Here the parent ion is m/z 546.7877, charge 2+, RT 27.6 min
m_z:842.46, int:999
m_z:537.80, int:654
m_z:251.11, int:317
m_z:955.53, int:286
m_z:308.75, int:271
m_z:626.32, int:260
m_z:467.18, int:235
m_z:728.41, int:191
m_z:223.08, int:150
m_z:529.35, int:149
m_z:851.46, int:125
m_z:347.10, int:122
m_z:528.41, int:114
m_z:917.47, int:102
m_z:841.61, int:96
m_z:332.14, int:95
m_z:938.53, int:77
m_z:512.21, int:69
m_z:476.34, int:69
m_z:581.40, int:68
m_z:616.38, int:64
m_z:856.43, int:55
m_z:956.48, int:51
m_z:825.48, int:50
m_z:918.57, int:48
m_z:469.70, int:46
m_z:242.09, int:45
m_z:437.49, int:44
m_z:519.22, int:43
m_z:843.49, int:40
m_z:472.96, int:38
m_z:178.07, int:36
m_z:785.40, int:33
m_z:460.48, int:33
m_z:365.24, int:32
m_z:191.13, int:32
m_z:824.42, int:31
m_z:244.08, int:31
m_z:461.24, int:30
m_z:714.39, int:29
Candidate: HLNFNPQSK[Label:13C(6)15N(2)]
ID confidence: secure, 99%
Alternatives: none close
Modified residues: a heavy SILAC label on K9 | Chemical formula: C42[13C]6H73N13[15N]2O14 | Explained intensity: 71% | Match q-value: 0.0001 | Protein: Transketolase (tkt, P66962) | Stretches of unproven order: P6-Q7, S8-K9
Assigned peaks:
m_z:842.46, int:999, assignment:y7
m_z:537.80, int:654, assignment:parent-H2O²⁺
m_z:251.11, int:317, assignment:b2
m_z:955.53, int:286, assignment:y8
m_z:308.75, int:271, assignment:n/a
m_z:626.32, int:260, assignment:b5
m_z:467.18, int:235, assignment:y4
m_z:728.41, int:191, assignment:y6
m_z:223.08, int:150, assignment:a2
m_z:529.35, int:149, assignment:n/a
m_z:851.46, int:125, assignment:b7
m_z:347.10, int:122, assignment:b3-H2O
m_z:528.41, int:114, assignment:n/a
m_z:917.47, int:102, assignment:n/a
m_z:841.61, int:96, assignment:n/a
m_z:332.14, int:95, assignment:n/a
m_z:938.53, int:77, assignment:n/a
m_z:512.21, int:69, assignment:b4
m_z:476.34, int:69, assignment:n/a
m_z:581.40, int:68, assignment:y5
m_z:616.38, int:64, assignment:n/a
m_z:856.43, int:55, assignment:n/a
m_z:956.48, int:51, assignment:y8 iso1
m_z:825.48, int:50, assignment:y7-NH3
m_z:918.57, int:48, assignment:n/a
m_z:469.70, int:46, assignment:n/a
m_z:242.09, int:45, assignment:y2
m_z:437.49, int:44, assignment:n/a
m_z:519.22, int:43, assignment:n/a
m_z:843.49, int:40, assignment:y7 iso1
m_z:472.96, int:38, assignment:n/a
m_z:178.07, int:36, assignment:n/a
m_z:785.40, int:33, assignment:n/a
m_z:460.48, int:33, assignment:n/a
m_z:365.24, int:32, assignment:b3
m_z:191.13, int:32, assignment:n/a
m_z:824.42, int:31, assignment:y7-H2O
m_z:244.08, int:31, assignment:n/a
m_z:461.24, int:30, assignment:n/a
m_z:714.39, int:29, assignment:n/a

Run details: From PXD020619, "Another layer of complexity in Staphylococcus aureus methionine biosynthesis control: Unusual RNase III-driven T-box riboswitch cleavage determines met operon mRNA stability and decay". The sample was sourced from Staphylococcus aureus subsp. aureus str. Newman. Proteolysis was carried out with trypsin. Fragmentation used: CID. The fragment scans are low resolution (about ±0.5 m/z).